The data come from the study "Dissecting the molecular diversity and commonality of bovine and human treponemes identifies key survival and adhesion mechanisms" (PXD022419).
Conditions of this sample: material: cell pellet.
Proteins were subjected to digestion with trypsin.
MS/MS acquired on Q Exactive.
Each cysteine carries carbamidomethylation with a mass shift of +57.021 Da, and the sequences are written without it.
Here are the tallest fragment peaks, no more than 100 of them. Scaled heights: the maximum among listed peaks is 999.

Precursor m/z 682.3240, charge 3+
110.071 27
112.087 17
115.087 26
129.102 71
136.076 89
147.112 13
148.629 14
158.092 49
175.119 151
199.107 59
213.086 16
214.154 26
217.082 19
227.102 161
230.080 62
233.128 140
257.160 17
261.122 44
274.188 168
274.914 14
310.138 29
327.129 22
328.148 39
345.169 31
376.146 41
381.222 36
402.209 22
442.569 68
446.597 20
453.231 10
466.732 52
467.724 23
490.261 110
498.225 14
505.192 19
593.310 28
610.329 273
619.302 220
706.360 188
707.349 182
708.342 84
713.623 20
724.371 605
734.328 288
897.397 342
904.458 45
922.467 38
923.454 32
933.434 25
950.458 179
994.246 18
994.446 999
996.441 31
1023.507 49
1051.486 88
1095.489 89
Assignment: QLRPDNPETPYDESEVR (prob. 99%)
Modifications: none | Molecular formula: C86H133N25O33 | Monoisotopic mass: 2043.9498 Da | Bonds covered: 10 of 16 | Protein: Flagellar M-ring protein FliF (HMPREF9195_02248, A0AA87TE27) | Order taken from the database: Q1-D5, P7-E8, S14-E15
Fragment ions: y8 = 994.446 | b6 = 724.371 | y7 = 897.397 | y6 = 734.328 | b5 = 610.329 | y5 = 619.302 | b6-H2O = 706.360 | b6-NH3 = 707.349 | b8 = 950.458 | y2 = 274.188 | PE internal = 227.102 | y1 = 175.119 | PY-CO internal = 233.128 | y4 = 490.261 | immonium Y = 136.076 | y9 = 1095.489 | TP internal = 199.107 | b8-H2O^2 = 466.732 | y1-NH3 = 158.092 | PY internal = 261.122 | PYD internal = 376.146 | PET internal = 328.148 | a8 = 922.467 | b3-NH3 = 381.222 | PET-H2O internal = 310.138 | a2 = 214.154 | b8-NH3 = 933.434 | b7-H2O^2 = 402.209 | PDN internal = 327.129 | ES internal = 217.082 | PYDE internal = 505.192 | y2-NH3 = 257.160 | immonium R-NH3 = 112.087 | PD internal = 213.086